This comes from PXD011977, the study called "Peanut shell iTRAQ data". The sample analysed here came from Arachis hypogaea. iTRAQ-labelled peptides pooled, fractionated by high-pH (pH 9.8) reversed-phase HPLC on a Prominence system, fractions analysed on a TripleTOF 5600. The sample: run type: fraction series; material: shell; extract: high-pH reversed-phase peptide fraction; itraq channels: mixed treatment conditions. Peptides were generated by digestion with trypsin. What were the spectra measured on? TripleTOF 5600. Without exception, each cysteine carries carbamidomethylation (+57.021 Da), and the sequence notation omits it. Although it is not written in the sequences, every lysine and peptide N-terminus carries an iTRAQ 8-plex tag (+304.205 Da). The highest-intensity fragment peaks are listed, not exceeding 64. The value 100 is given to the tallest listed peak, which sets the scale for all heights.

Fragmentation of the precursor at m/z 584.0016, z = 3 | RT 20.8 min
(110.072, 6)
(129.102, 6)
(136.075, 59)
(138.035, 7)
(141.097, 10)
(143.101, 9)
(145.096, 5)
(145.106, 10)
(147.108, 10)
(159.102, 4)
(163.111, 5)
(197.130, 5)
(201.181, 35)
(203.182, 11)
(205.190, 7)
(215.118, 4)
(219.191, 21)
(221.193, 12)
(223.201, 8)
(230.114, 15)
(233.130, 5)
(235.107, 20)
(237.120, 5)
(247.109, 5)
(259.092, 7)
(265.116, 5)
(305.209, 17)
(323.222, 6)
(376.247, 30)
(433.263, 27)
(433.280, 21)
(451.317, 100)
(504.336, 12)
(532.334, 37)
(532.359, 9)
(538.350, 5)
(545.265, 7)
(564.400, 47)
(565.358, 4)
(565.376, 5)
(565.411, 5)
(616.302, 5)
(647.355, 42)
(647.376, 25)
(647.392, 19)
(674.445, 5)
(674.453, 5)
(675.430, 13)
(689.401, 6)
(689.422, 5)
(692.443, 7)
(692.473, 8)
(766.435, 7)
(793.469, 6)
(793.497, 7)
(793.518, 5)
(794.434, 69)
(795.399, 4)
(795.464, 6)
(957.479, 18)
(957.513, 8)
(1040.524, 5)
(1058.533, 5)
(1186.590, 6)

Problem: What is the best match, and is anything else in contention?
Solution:
1. AGVN(+0.98)FYTQIK [99%]

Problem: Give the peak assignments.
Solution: 136.075 imm(Y), 230.114 int. TQ, 247.109 int. YT-H2O, 265.116 int. YT, 305.209 cleaved tag, 376.247 b1, 451.317 y1, 504.336 a3, 532.334 b3, 564.400 y2, 647.376 b4, 674.445 y3-H2O, 675.430 y3-NH3, 692.473 y3, 766.435 a5, 793.518 y4, 794.434 b5, 957.513 b6, 1040.524 b7-H2O, 1058.533 b7, 1186.590 b8

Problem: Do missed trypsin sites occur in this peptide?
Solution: None present.

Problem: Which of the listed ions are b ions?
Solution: b1, b3, b4, b5, b6, b7 and b8.